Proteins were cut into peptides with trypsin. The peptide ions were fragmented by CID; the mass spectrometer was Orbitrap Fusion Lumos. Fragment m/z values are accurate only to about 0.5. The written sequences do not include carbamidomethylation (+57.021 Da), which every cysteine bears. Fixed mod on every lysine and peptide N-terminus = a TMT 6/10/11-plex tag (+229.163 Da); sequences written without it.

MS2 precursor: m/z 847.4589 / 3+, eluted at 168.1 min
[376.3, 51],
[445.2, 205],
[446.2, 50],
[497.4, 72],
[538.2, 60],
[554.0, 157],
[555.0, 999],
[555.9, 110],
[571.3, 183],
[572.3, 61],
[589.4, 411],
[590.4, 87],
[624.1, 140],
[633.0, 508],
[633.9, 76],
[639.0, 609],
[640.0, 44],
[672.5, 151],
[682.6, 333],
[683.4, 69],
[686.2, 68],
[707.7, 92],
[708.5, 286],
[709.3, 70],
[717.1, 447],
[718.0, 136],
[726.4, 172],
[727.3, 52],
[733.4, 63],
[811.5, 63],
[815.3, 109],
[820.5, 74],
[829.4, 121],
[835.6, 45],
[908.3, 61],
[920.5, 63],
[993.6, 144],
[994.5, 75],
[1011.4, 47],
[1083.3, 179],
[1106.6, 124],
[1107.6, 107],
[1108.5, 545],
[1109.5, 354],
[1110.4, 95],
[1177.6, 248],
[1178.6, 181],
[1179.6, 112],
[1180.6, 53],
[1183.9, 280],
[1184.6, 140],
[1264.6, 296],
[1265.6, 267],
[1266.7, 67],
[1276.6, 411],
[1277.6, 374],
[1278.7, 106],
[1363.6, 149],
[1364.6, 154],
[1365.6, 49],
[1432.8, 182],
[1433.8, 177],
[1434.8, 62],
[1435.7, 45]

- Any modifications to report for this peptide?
  No reportable modification.

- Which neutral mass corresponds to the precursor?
  Using (m/z − 1.00728) × 3, the mass is 2539.355 Da.

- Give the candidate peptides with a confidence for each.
  SQPPSPGLIASPAPPDLDPEAVR [almost certain]

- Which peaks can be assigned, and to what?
  571.3 y5, 686.2 y6, 1011.4 y9, 1108.5 y10, 555.0 y10++, 1276.6 y12, 639.0 y12++, 1363.6 y13, 682.6 y13++, 445.2 b2, 726.4 b5, 993.6 b8, 1106.6 b9, 1177.6 b10, 1264.6 b11, 633.0 b11++, 1432.8 b13, 717.1 b13++, 1183.9 b22++, 624.1 b11-H2O++, 672.5 b12-H2O++, 446.2 b2 13C, 572.3 y5 13C, 727.3 b5 13C, 1107.6 b9 13C, 1109.5 y10 13C, 1178.6 b10 13C, 1265.6 b11 13C, 1277.6 y12 13C, 1364.6 y13 13C, 1433.8 b13 13C

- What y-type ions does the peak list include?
  y5, y6, y9, y10, y12 and y13.